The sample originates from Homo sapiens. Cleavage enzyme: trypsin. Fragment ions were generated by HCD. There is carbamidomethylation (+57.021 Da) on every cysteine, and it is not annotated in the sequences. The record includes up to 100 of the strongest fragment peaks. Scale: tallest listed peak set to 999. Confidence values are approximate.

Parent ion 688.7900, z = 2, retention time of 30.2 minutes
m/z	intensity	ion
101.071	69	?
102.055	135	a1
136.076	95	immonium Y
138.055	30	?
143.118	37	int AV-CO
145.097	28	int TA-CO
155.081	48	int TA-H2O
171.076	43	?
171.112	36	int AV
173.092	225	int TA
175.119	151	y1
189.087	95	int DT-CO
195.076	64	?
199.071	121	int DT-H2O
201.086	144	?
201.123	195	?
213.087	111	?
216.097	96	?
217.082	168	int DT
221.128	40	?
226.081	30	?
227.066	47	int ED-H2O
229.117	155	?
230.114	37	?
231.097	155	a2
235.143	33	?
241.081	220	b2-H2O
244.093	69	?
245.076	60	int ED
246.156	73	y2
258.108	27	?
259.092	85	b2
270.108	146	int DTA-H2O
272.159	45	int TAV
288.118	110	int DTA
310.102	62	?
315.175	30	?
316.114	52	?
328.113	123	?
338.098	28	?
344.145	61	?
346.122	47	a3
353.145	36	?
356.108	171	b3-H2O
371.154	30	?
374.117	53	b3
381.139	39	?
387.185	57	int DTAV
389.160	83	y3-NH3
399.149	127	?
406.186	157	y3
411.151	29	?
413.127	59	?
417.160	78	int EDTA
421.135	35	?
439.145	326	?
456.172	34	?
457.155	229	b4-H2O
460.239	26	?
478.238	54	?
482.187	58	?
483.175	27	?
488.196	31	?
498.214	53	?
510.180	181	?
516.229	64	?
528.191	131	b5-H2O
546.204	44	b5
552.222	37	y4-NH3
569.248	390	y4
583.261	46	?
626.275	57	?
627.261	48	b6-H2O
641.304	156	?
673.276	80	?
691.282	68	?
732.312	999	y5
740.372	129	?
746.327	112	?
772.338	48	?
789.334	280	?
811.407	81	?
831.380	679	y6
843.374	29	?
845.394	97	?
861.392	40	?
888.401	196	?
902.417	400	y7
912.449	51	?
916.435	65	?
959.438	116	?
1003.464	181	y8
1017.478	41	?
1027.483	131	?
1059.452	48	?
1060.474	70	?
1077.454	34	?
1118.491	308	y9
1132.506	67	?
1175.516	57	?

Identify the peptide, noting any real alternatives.
[Acetyl]-SEDTAVYYCAR - confident

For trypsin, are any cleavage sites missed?
There are none.

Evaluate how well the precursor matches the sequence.
m/z calculated: 688.7930. Resulting error: -4.3 ppm.

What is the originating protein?
Immunoglobulin heavy variable 1-69D (IGHV1-69D, A0A0B4J2H0), residues 107 to 117; the same sequence is also encoded elsewhere (other genes: 4).